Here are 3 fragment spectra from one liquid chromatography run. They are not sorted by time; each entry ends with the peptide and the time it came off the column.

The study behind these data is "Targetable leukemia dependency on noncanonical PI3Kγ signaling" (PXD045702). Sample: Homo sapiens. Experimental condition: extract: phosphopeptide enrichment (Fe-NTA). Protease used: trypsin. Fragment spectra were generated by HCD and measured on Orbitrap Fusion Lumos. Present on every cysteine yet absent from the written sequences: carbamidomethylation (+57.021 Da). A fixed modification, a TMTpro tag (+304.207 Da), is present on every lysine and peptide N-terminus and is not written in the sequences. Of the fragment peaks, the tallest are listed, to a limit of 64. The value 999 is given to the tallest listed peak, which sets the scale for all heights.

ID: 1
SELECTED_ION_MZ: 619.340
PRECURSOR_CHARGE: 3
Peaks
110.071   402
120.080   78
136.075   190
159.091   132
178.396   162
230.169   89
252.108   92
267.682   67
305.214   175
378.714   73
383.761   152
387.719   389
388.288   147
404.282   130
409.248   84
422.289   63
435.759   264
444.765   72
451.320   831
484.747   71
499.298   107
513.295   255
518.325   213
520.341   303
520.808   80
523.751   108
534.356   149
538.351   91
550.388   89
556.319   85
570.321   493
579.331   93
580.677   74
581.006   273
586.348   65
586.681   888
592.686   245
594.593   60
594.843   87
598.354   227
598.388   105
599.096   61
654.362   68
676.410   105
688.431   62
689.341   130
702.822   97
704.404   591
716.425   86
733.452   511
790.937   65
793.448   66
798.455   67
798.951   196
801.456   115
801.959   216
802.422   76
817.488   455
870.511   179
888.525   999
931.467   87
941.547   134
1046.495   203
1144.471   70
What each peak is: imm H (110.071), imm W (159.091), int(HN) (252.108), whole tag (305.214), b1 (404.282), y5-H3PO4²⁺ (435.759), y1 (451.320), y5²⁺ (484.747), b6²⁺ (513.295), b2 (518.325), y2-H3PO4 (520.341), b7²⁺ (570.321), precursor-H3PO4³⁺ (586.681), b9-H3PO4²⁺ (654.362), a3 (676.410), b3 (704.404), y4-H3PO4 (733.452), b4 (817.488), b5-H2O (870.511), b5 (888.525), y6-H3PO4 (941.547)
Best match: VNWLAHNVS[+79.9663]K, probability 0.99
Eluted at 65.0 min

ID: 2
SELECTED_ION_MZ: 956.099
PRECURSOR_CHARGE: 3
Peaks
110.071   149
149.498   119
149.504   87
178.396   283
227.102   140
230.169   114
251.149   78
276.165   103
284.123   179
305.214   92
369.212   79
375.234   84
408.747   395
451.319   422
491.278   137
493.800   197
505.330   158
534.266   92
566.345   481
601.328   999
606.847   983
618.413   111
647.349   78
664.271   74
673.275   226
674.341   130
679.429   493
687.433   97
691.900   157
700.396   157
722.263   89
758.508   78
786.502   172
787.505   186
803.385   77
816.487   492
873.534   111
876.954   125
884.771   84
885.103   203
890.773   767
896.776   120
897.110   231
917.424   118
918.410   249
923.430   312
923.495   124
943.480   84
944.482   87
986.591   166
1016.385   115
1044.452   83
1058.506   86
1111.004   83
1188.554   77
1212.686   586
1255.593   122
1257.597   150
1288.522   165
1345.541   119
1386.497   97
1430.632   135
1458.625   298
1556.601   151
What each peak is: imm H (110.071), int(PE) (227.102), int(IH) (251.149), int(PEG) (284.123), whole tag (305.214), y4²⁺ (408.747), y1 (451.319), b2 (491.278), y6²⁺ (493.800), int(PEGIH) (534.266), y2 (566.345), y8²⁺ (606.847), int(PEGIHL) (647.349), b5-H3PO4 (674.341), y3 (679.429), y10²⁺ (691.900), b6-H3PO4 (803.385), y4 (816.487), y14-H3PO4²⁺ (876.954), y14-NH3²⁺ (917.424), b7-H3PO4 (918.410), precursor-H3PO4³⁺ (923.430), y6 (986.591), b7 (1016.385), y18-H3PO4²⁺ (1111.004), y8 (1212.686), b11-H3PO4 (1386.497), b13-H3PO4 (1556.601)
Best match: GEGGS[+79.9663]EDGS[+79.9663]EDGLPEGIHLDK, probability 0.99
Eluted at 70.3 min

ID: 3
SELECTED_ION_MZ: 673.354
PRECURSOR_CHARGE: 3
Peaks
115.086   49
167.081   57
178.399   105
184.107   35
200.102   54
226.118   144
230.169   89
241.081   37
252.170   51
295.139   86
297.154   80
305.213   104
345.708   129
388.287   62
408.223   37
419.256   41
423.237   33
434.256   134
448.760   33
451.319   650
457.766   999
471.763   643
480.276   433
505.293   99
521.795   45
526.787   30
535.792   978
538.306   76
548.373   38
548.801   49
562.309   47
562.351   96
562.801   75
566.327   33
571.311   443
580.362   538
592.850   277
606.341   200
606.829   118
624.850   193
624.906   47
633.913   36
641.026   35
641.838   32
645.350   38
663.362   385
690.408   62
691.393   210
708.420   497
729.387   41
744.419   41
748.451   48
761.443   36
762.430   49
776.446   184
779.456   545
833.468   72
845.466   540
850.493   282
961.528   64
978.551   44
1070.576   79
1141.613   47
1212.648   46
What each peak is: int(QA) (200.102), int(PQ) (226.118), int(PQA) (297.154), whole tag (305.213), y3-H2O²⁺ (345.708), b1 (434.256), y1 (451.319), b2 (505.293), y7²⁺ (538.306), y2-H2O (562.351), y2 (580.362), b3 (606.341), b4-H2O (645.350), b4 (663.362), y3-H2O (690.408), y3-NH3 (691.393), y3 (708.420), a5 (748.451), y4-H2O (761.443), y4-NH3 (762.430), b5 (776.446), y4 (779.456), y5-NH3 (833.468), b6-H3PO4 (845.466), y5 (850.493), y6-NH3 (961.528), y6 (978.551), b8-H3PO4 (1070.576), b9-H3PO4 (1141.613), b10-H3PO4 (1212.648)
Best match: EATGLS[+79.9663]PQAAQEK, probability 0.99
Eluted at 31.6 min